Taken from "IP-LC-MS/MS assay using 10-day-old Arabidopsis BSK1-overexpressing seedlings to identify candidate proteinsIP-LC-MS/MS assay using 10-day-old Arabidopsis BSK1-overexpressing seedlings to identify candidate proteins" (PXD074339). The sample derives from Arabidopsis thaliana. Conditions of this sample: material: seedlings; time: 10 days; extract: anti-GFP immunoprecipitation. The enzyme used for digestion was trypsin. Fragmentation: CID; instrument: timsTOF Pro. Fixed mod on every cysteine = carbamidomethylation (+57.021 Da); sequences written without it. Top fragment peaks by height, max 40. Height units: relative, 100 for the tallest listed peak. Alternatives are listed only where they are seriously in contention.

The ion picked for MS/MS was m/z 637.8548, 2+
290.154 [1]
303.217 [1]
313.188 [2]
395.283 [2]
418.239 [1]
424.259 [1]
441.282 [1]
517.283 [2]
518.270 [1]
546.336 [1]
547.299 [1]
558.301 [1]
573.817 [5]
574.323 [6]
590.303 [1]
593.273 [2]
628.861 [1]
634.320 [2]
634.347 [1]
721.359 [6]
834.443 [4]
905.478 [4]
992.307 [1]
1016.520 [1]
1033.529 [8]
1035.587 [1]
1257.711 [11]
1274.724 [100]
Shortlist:
1. KLQALSSEDRK [firm, 99%]
Modified residues: none
Theoretical neutral mass: 1273.6990 Da
Error: -3.1 ppm
Matched intensity: 85%
Cleavages seen: 9 of 10
Measured neutral mass: 1273.695 Da
Order taken from the database: R10-K11
Fragment annotation: 303.217 -> y(2), 313.188 -> int LQA, 418.239 -> y(3), 424.259 -> b(4)-NH3, 441.282 -> b(4), 547.299 -> y(4), 573.817 -> y(10)^2+, 574.323 -> y(10)^2+ isotope, 628.861 -> parent-H2O^2+, 634.320 -> y(5), 721.359 -> y(6), 834.443 -> y(7), 905.478 -> y(8), 1016.520 -> y(9)-NH3, 1033.529 -> y(9), 1274.724 -> parent